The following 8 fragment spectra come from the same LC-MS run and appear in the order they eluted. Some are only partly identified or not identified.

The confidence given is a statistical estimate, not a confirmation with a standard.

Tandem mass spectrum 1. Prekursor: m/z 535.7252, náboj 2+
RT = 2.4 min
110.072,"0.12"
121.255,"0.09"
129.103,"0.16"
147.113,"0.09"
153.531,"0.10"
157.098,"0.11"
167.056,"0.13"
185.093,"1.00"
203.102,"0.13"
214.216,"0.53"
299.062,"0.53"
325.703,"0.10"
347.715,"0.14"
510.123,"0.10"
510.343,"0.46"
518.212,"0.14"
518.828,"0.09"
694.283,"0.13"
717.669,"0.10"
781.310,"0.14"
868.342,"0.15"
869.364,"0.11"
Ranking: {"TTSSGGC(cam)SE(cam)K": 0.35}
Annotation:
185.093	b2-H2O
129.103	y1-H2O
868.342	y8
781.310	y7
694.283	y6
203.102	b2
147.113	y1

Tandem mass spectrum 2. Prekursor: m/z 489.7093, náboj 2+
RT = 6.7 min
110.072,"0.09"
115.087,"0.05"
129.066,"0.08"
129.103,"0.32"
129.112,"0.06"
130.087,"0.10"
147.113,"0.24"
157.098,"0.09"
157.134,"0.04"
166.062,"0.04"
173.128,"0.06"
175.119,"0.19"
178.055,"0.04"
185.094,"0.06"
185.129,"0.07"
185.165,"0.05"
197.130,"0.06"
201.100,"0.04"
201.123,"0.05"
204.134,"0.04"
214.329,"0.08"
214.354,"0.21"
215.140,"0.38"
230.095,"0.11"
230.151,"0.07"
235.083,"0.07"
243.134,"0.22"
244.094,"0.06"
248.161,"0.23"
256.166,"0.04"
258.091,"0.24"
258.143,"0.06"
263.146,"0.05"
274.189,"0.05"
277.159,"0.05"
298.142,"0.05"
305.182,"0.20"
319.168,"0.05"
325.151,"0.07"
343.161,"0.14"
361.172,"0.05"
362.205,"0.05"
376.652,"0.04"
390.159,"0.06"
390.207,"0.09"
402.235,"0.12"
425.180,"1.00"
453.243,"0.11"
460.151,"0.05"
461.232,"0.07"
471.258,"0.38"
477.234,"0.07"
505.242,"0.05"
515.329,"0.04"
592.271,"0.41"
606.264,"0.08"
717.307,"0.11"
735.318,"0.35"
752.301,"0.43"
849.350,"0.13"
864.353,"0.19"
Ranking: {"GAPC(cam)SDASGR as its M+1 isotope": 0.99}
PTMs: carbamidomethylation on C4
Intensity explained: 32%
Protein match: Di-N-acetylchitobiase (ctbs, Q504D9)
Annotation:
425.180	y8(2+)
752.301	y7
592.271	y6
175.119	y1
849.350	y8
390.207	y4
129.066	b2
129.112	immonium R
505.242	y5
319.168	y3
460.151	int. PC(cam)SD
376.652	y7(2+)

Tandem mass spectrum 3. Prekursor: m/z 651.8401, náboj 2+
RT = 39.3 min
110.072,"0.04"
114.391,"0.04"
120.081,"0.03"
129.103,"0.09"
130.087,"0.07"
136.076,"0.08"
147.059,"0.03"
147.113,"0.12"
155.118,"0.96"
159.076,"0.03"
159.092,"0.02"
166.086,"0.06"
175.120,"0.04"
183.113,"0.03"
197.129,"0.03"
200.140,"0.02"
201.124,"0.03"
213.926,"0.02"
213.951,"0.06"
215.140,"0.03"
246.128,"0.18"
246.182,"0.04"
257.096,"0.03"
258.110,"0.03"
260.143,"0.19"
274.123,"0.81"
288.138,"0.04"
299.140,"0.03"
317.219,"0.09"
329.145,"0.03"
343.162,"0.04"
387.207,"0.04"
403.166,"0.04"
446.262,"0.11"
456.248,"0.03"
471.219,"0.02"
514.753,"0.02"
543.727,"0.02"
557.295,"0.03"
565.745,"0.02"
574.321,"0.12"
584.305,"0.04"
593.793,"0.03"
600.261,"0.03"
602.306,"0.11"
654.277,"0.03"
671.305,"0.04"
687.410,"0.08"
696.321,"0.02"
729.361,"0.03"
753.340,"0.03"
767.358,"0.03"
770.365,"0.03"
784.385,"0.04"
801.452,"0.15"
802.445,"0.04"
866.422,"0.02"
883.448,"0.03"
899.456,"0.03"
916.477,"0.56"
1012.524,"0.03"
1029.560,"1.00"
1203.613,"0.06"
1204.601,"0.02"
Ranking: not identified

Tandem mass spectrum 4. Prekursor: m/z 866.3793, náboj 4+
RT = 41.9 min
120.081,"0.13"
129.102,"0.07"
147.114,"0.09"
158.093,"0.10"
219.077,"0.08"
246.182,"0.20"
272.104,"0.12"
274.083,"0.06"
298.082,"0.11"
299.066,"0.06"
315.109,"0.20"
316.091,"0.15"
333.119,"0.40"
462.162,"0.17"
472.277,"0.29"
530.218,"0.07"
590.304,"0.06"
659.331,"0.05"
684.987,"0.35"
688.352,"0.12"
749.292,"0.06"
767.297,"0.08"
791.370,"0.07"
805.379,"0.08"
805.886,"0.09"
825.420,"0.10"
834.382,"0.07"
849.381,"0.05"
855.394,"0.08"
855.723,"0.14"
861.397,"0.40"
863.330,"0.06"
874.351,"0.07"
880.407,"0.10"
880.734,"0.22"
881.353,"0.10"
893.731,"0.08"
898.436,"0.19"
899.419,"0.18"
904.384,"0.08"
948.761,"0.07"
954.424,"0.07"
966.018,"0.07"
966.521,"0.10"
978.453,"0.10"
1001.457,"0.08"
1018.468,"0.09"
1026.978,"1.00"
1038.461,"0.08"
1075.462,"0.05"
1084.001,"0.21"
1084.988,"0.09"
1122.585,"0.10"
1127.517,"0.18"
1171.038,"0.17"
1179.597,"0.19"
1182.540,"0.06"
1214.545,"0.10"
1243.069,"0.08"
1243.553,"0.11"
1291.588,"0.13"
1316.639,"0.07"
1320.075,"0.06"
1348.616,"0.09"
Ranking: {"NW(diox)ETGFGGPGSSSNPC(cam)SQTYHGPSIHSEPEVK": 0.90}
PTMs: dioxidation on W2 and carbamidomethylation on C16
Intensity explained: 73%
Protein match: Carboxypeptidase A1 (cpa1, Q4VBJ2)
Annotation:
1026.978	y18(2+)
333.119	b2
861.397	y24(3+)
684.987	y18(3+)
472.277	y4
880.734	y25(3+) 13C
1084.001	y19(2+)
315.109	b2-H2O
246.182	y2
1179.597	y11
898.436	y16(2+)
1127.517	y20(2+)
899.419	y26(3+)
1171.038	y21(2+)
462.162	b3
316.091	b2-NH3
1291.588	y24(2+)
120.081	immonium F
688.352	y6
881.353	b8
880.407	y25(3+)
825.420	y7
978.453	y17(2+)
1214.545	y22(2+)
1122.585	y10
147.114	y1
1018.468	y18-NH3(2+)
1348.616	y26(2+)
1243.069	y23(2+)
767.297	b6
530.218	int. PGSSSN
129.102	y1-H2O
590.304	y11(2+)
749.292	b6-H2O
863.330	b8-H2O
1320.075	y25(2+)

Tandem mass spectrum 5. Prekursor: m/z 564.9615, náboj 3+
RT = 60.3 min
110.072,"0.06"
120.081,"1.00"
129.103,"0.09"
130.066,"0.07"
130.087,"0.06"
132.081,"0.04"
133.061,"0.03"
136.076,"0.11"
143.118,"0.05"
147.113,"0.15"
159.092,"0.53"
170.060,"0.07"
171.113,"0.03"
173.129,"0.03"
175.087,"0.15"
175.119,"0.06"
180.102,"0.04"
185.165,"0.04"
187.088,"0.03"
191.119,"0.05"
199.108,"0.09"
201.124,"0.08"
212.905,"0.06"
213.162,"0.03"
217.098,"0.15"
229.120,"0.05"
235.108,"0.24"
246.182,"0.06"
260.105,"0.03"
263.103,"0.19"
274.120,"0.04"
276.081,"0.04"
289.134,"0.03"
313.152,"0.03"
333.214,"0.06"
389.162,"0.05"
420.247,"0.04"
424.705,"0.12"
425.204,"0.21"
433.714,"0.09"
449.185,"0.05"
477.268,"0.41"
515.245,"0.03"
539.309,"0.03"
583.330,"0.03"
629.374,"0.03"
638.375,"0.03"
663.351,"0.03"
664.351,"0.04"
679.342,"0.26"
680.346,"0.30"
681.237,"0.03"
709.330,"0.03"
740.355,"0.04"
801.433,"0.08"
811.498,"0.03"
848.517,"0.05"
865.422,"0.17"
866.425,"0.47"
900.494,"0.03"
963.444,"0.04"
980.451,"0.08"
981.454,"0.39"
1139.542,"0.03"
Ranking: unidentified

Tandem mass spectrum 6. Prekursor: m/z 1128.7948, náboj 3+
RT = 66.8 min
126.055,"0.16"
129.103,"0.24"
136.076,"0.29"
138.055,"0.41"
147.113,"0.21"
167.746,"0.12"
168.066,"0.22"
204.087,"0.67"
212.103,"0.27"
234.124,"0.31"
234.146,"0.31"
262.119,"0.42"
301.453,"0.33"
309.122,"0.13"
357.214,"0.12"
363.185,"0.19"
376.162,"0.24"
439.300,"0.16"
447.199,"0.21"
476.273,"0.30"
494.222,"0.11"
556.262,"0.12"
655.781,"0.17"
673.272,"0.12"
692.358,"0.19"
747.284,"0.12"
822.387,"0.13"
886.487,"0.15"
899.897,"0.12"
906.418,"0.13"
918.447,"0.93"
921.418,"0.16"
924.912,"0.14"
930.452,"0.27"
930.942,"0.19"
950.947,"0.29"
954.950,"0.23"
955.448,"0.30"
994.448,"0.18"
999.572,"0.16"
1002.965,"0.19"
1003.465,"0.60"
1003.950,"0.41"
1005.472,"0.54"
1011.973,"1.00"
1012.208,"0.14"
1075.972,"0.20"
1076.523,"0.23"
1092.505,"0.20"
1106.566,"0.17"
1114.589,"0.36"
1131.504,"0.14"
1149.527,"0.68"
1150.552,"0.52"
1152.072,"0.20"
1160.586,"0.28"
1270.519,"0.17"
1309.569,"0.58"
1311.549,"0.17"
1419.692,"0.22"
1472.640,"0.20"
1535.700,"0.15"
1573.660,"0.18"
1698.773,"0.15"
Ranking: {"FNAGWC(cam)TVGASSNPC(cam)SDTYC(cam)GSSPESEIESK": 0.90}
PTMs: carbamidomethylation on C6, carbamidomethylation on C15 and carbamidomethylation on C20
Intensity explained: 35%
Protein match: Carboxypeptidase B (cpb1, F1QJN9)
Cleavage: one end was not made by the enzyme
Annotation:
918.447	y8
1149.527	y11
1309.569	y12
1005.472	y9
262.119	b2
234.146	y2
234.124	a2
476.273	y4
136.076	immonium Y
129.103	y1-H2O
147.113	y1
1472.640	y13
1092.505	y10
363.185	y3
692.358	y6
1573.660	y14
1131.504	y11-H2O
556.262	int. PESEI

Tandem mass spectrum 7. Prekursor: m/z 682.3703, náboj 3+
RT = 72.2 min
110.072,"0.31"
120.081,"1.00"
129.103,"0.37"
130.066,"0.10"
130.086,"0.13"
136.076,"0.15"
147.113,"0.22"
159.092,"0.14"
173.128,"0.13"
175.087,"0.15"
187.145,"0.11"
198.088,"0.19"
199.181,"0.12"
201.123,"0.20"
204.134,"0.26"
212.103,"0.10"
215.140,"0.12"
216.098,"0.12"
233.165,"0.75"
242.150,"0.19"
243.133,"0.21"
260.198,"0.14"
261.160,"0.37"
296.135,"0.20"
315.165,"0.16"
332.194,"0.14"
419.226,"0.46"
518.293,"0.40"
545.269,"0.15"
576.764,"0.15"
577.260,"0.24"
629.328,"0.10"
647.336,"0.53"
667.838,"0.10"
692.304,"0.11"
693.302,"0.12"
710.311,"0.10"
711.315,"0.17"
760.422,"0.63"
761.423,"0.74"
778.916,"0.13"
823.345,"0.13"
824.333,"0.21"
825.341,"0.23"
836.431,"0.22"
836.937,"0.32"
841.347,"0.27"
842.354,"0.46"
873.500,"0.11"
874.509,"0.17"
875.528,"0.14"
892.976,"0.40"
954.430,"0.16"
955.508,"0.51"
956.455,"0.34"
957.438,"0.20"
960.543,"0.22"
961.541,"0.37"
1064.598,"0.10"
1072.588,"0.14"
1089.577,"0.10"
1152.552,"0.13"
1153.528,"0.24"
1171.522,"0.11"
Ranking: {"FLIDGSESIKPPSWDILK": 0.90}
PTMs: none
Intensity explained: 37%
Protein match: Collagen alpha-6(VI) chain isoform X1 (LOC100535278, A0AC58H351)
Cleavage: one end was not made by the enzyme
Annotation:
120.081	immonium F
233.165	a2
761.423	y6
955.508	y8
892.976	y16(2+)
261.160	b2
129.103	y1-H2O
836.937	y15(2+) 13C
836.431	y15(2+)
147.113	y1
159.092	immonium W
1072.588	b10-H2O
260.198	y2
778.916	y14(2+)
130.086	y1-NH3
187.145	y3(2+)

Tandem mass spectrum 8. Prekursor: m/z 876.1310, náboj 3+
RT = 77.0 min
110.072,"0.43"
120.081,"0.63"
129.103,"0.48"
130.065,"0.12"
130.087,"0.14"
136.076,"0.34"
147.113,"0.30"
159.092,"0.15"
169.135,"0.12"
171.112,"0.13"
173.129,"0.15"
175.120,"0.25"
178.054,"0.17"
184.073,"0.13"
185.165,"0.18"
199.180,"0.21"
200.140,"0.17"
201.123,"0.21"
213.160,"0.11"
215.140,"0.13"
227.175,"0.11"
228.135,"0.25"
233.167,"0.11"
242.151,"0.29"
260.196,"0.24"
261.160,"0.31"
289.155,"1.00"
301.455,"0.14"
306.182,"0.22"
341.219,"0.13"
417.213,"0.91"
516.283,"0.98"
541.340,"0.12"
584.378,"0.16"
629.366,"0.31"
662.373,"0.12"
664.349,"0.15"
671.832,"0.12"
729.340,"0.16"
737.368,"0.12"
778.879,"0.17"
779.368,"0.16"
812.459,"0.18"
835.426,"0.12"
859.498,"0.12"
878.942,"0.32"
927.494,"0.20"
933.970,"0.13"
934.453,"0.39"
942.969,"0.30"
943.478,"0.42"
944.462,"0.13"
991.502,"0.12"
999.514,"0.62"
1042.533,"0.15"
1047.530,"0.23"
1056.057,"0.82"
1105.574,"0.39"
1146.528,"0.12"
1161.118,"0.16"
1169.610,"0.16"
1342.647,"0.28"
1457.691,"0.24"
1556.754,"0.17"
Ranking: {"(fo)-FIQVLLQSLVDGDKDDNNPNLIK": 0.75}
Annotation:
289.155	b2
516.283	b4
417.213	b3
1056.057	y19(2+)
120.081	immonium F
999.514	y18(2+)
129.103	y1-H2O
943.478	y17(2+) 13C
1105.574	y20(2+)
934.453	y17-NH3(2+)
878.942	y16(2+)
261.160	a2
629.366	b5
147.113	y1
942.969	y17(2+)
242.151	int. IQ
1342.647	y12
228.135	int. QV
1457.691	y13
260.196	y2
1047.530	y19-NH3(2+)
199.180	int. LL-CO
201.123	int. SL
927.494	y8
185.165	int. VL-CO
812.459	y7
778.879	y14(2+)
200.140	int. QV-CO
1556.754	y14
584.378	y5
1161.118	y21-NH3(2+)
1169.610	y21(2+)
729.340	y13(2+)
1042.533	y9
173.129	int. SL-CO
130.087	y1-NH3
341.219	int. IQV
933.970	y17-H2O(2+)
835.426	y15(2+)
671.832	y12(2+)
213.160	int. VL
227.175	int. LL

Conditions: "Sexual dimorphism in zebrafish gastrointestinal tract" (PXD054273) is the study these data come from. Source organism: Danio rerio. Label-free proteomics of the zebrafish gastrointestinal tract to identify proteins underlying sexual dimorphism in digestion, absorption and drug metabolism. The sample: material: gastrointestinal tract. enzyme=trypsin. Mass spectrometer: Q Exactive HF. Fragmentation method: HCD.